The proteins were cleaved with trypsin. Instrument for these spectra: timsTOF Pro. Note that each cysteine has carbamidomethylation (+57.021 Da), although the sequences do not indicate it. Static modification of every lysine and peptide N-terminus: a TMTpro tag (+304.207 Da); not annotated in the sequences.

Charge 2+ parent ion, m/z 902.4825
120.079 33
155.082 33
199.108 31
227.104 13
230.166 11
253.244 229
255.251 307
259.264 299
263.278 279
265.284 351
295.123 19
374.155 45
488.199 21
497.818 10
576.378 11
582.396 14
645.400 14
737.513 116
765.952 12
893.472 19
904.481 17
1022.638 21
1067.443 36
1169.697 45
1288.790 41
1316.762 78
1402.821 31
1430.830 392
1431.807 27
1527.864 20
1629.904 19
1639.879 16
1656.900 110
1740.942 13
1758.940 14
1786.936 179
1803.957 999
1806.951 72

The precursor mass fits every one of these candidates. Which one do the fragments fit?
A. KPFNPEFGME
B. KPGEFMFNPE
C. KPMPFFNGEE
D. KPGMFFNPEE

Result: D, KPGMFFNPEE.

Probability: 0.99
What each peak is: immonium F (120.079); y3+ (374.155); y4+ (488.199); b1+ (737.513); prec-H2O++ (893.472); b4+ (1022.638); y9+ (1067.443); b5+ (1169.697); b6+ (1316.762); a7+ (1402.821); b7+ (1430.830); b8+ (1527.864); b9-NH3+ (1639.879); b9+ (1656.900); prec+ (1803.957)